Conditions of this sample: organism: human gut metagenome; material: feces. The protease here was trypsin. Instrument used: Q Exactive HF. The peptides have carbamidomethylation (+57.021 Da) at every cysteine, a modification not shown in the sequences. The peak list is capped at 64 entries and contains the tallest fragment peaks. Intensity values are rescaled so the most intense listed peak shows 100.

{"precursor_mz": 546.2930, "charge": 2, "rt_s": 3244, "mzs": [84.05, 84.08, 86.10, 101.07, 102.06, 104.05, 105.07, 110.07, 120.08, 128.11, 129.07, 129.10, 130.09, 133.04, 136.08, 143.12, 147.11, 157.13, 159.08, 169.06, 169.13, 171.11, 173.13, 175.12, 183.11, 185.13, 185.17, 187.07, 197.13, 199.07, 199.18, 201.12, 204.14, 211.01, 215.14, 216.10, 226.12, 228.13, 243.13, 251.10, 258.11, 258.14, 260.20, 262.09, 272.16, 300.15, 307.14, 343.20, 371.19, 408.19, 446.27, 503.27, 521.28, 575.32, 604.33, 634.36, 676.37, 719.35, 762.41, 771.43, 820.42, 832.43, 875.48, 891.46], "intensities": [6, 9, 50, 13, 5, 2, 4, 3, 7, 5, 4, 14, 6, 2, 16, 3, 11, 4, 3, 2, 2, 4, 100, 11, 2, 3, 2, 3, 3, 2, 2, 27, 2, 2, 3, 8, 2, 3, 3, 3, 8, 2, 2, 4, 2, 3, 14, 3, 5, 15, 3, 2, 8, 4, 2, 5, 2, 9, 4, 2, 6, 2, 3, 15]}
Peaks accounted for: E-H2O immonium 84.05 | K-NH3 immonium 84.08 | L/I immonium 86.10 | int(AG-CO) 101.07 | E immonium 102.06 | int(AG) 129.07 | y(1)-H2O 129.10 | y(1)-NH3 130.09 | C(cam) immonium 133.04 | int(VA-CO) 143.12 | y(1) 147.11 | int(GE-CO) 159.08 | int(GE-H2O) 169.06 | int(VA) 171.11 | a(2) 173.13 | b(2)-H2O 183.11 | int(GE) 187.07 | int(LT-H2O) 197.13 | b(2) 201.12 | int(LT) 215.14 | int(VAG) 228.13 | int(EI) 243.13 | int(AGE) 258.11 | int(TC) 262.09 | b(3) 272.16 | int(GEI) 300.15 | y(2) 307.14 | int(AGEI) 371.19 | y(3) 408.19 | y(4)-H2O 503.27 | y(4) 521.28 | y(5) 634.36 | y(7) 820.42 | y(8) 891.46
Peptide matches:
- TVAGEILTCK | confident
Chemical formula: C46H82N12O16S
Calculated mass: 1090.5692 Da
Precursor mass error: +2.0 ppm
Intensity explained: 75%
Backbone bonds with an ion: 7 of 9
Neutral mass: 1090.571 Da
Order not shown by the fragments: T1-V2, G4-E5